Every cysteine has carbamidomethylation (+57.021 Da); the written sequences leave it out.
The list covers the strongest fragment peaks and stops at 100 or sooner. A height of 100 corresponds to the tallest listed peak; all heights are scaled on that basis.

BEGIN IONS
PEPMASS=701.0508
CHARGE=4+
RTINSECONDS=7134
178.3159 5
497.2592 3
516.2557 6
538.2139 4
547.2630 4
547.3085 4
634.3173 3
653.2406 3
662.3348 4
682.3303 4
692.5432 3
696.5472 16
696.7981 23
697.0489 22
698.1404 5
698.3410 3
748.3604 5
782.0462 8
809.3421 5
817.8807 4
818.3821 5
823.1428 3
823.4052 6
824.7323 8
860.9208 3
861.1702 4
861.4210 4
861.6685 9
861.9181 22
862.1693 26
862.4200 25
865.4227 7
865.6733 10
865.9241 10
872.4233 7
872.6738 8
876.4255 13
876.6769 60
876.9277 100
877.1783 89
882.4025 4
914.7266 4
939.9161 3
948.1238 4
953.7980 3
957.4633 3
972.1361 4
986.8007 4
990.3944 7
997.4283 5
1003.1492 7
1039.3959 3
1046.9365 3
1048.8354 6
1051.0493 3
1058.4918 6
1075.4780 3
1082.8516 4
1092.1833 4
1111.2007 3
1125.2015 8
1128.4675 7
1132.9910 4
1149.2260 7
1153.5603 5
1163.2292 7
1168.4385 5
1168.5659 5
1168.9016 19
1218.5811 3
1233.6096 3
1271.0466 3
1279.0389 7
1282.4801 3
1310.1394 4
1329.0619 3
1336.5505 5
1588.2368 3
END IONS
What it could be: {"EDFEDRDDENWLCHTLYFPGDK": 0.99}
PTMs: only the fixed ones | Formula: C123H169N31O43S | Backbone bonds with an ion: 11 of 21 | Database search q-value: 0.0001 | Stretches of unproven order: E1-D2, F3-E4, W11-T15, F18-K22
Peak identities: {"c4": 538.21, "z5": 547.26, "c5": 653.24, "p-H2O^4+": 696.55, "p-NH3^4+": 696.80, "p-NH3^4+ iso1": 697.05, "c6": 809.34, "z13^2+": 817.88, "z13^2+ iso1": 818.38, "z7": 823.41, "z14^2+": 882.40, "z15^2+": 939.92, "c15^2+": 990.39, "z16^2+": 997.43, "c8": 1039.40, "c16^2+": 1046.94, "z17^2+": 1075.48, "c17^2+": 1128.47, "z18^2+": 1132.99, "c9": 1168.44, "z20^2+": 1271.05, "c10": 1282.48}

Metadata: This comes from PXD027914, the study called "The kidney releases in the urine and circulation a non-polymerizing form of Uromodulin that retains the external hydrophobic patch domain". Digest: trypsin. Which fragmentation method? EThcD.